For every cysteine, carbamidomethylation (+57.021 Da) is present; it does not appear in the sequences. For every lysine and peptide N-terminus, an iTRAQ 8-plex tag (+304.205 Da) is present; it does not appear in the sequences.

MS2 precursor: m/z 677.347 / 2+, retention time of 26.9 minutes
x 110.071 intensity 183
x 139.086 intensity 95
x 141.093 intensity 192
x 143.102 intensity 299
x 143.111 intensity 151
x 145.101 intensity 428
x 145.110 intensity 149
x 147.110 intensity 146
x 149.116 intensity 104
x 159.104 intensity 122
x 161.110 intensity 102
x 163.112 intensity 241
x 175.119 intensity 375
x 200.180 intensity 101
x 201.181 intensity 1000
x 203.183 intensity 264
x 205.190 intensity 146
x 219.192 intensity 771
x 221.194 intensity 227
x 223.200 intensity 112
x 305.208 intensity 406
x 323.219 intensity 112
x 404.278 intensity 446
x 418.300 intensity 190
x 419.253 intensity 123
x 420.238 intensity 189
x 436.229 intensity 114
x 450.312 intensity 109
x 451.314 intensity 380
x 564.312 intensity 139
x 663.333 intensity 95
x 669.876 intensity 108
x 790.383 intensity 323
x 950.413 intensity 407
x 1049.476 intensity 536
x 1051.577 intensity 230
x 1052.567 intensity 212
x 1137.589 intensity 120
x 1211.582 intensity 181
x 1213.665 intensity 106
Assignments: y1+ +R (175.119), y3+ +NF (436.229), y6+ +PQE (790.383), y7+ +C (950.413), b1+ +V (404.278), b2+ +C (564.312)
Peptide candidates:
#1 VCPQENFR, 0.95
Formula: C51[13C]7H92N17[15N]O17S; Calculated mass: 1352.6814 Da; Explained intensity: 19%; Source protein: Uncharacterized protein (C7M84_018607, A0A3R7P830); Taxon: Penaeus vannamei; Order not shown by the fragments: P3-E5, N6-F7

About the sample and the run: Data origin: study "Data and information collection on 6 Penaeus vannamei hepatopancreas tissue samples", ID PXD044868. Species: Penaeus vannamei. Sample details: material: hepatopancreas; treatment: white spot syndrome virus infection; time: 12 h post infection. Proteins were digested with trypsin. The instrument was Q Exactive HF.